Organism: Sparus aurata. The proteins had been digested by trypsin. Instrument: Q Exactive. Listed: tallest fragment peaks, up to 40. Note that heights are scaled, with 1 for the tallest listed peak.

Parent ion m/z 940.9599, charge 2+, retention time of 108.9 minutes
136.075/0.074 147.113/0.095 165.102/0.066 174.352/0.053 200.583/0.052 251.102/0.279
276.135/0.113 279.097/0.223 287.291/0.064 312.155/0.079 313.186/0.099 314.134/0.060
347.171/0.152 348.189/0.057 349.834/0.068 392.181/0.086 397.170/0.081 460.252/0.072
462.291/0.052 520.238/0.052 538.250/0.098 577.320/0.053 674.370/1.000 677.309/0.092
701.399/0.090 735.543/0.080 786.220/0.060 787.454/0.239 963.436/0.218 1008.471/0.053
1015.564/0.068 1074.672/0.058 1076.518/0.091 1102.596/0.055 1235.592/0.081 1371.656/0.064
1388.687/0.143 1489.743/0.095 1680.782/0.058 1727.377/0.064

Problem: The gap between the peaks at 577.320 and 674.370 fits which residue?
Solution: The difference is 97.050, which corresponds to proline (P), residue mass 97.053.

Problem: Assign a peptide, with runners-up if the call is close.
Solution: DYLTGDNSDIIPTDTIK (prob. 0.98)

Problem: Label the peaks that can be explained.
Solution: 136.075 [imm. Y], 147.113 [y1], 251.102 [a2], 279.097 [b2], 314.134 [PTD internal], 392.181 [b3], 577.320 [y5], 674.370 [y6], 787.454 [y7], 1015.564 [y9], 1102.596 [y10], 1371.656 [y13-NH3], 1388.687 [y13], 1489.743 [y14]